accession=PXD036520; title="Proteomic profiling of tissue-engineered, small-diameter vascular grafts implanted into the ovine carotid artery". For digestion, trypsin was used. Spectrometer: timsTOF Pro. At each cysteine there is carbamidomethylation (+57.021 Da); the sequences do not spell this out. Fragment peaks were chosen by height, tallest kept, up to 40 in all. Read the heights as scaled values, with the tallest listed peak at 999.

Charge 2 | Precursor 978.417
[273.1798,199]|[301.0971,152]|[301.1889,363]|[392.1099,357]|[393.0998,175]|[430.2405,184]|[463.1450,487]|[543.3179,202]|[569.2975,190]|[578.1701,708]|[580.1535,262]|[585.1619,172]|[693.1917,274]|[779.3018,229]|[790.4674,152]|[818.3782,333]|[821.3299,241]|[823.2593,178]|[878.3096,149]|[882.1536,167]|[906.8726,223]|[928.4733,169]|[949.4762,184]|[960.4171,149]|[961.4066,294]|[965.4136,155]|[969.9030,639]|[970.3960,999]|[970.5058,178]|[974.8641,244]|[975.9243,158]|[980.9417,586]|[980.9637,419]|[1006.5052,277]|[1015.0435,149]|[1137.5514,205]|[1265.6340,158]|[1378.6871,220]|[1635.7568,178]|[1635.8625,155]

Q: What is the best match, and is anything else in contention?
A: CCAADDKEGCFVLEGPK
Confidence: 99%
Alternatives: none

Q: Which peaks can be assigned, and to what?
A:
y3	301.1889
y5	543.3179
y8	949.4762
y9	1006.5052
y12	1378.6871
y15	1635.7568
y15++	818.3782
b3	392.1099
b4	463.1450
b5	578.1701
b6	693.1917
prec-NH3++	969.9030
prec-NH3++ isotope	970.3960

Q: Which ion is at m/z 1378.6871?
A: The ion y12 gives the peak at m/z 1378.6871; it corresponds to the last 12 residues (DKEGCFVLEGPK), charge 1+.

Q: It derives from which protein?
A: Albumin (ALB, P14639), residues 581 to 597 (shared; other genes: 1).